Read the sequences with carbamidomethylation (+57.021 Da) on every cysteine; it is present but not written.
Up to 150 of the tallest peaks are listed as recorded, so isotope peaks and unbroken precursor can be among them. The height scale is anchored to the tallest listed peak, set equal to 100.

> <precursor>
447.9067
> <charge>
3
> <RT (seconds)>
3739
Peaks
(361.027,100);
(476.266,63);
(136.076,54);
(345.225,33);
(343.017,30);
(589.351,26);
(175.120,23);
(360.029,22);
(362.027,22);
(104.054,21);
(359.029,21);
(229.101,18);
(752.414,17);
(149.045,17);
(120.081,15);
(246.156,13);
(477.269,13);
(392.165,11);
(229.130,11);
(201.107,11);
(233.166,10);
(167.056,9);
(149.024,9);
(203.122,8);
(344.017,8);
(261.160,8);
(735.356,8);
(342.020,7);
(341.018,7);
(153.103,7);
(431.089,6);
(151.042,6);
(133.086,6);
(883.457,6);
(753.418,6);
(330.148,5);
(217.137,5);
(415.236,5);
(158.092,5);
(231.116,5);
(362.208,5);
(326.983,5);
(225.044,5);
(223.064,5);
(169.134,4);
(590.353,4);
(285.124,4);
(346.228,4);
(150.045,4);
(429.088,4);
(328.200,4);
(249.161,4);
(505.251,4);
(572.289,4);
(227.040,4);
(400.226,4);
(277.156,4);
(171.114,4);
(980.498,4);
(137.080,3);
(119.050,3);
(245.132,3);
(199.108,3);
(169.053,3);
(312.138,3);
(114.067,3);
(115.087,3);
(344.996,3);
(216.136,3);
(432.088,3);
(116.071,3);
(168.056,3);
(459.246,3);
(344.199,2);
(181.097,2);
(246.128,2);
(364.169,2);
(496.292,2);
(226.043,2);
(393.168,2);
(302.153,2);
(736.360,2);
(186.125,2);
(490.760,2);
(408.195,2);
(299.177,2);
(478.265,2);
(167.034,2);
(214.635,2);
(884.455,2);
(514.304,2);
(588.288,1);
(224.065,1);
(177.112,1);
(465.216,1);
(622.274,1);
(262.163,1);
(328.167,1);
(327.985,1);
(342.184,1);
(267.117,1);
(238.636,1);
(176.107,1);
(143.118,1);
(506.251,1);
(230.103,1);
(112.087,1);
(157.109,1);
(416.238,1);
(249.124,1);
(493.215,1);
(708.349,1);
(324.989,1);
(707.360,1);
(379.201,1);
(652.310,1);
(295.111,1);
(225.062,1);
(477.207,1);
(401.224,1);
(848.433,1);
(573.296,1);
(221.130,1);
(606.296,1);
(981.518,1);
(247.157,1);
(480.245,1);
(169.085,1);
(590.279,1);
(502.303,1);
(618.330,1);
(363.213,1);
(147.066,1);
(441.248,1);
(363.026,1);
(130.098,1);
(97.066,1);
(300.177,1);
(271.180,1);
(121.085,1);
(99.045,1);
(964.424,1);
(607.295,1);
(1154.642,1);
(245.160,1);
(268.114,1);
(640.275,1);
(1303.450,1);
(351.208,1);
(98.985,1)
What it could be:
* LFTPMYLMVAR (prob. 0.99)
Molecular formula: C63H100N14O14S2
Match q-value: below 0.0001
Protein: Sterol 24-C-methyltransferase ERG6A (FG02783.1, I1RGC4)
Species: Gibberella zeae
Interpreted peaks:
- 104.054: imm(M)
- 112.087: imm(R-NH3)
- 120.081: imm(F)
- 121.085: imm(F) M+1
- 136.076: imm(Y)
- 137.080: imm(Y) M+1
- 143.118: int VA-CO
- 157.109: y1-H2O
- 158.092: y1-NH3
- 171.114: int VA
- 175.120: y1
- 181.097: int TP-H2O
- 199.108: int TP
- 201.107: int PM-CO
- 203.122: int MV-CO
- 217.137: int LM-CO
- 221.130: int FT-CO
- 229.101: int PM
- 229.130: y2-NH3
- 230.103: int PM M+1
- 231.116: int MV
- 233.166: a2
- 238.636: y4++
- 245.132: int LM
- 246.156: y2
- 247.157: y2 M+1
- 249.124: int FT
- 249.161: int YL-CO
- 261.160: b2
- 262.163: b2 M+1
- 267.117: int MY-CO
- 277.156: int YL
- 295.111: int MY
- 302.153: int MVA
- 312.138: int TPM-H2O
- 328.200: y3-NH3
- 330.148: int TPM
- 344.199: b3-H2O
- 345.225: y3
- 346.228: y3 M+1
- 362.208: b3
- 363.213: b3 M+1
- 392.165: int PMY
- 393.168: int PMY M+1
- 408.195: int MYL
- 415.236: int LMVA
- 416.238: int LMVA M+1
- 441.248: b4-H2O
- 476.266: y4
- 477.269: y4 M+1
- 490.760: y8++
- 493.215: int TPMY
- 505.251: int PMYL
- 506.251: int PMYL M+1
- 572.289: b5-H2O
- 573.296: b5-H2O M+1
- 589.351: y5
- 590.353: y5 M+1
- 735.356: b6-H2O
- 736.360: b6-H2O M+1
- 752.414: y6
- 753.418: y6 M+1
- 848.433: b7-H2O
- 883.457: y7
- 884.455: y7 M+1

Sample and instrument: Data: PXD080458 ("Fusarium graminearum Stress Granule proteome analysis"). Derived from Fusarium graminearum. Conditions of this sample: extract: stress granule-enriched fraction. Digestion: trypsin. Acquisition was done on Q Exactive.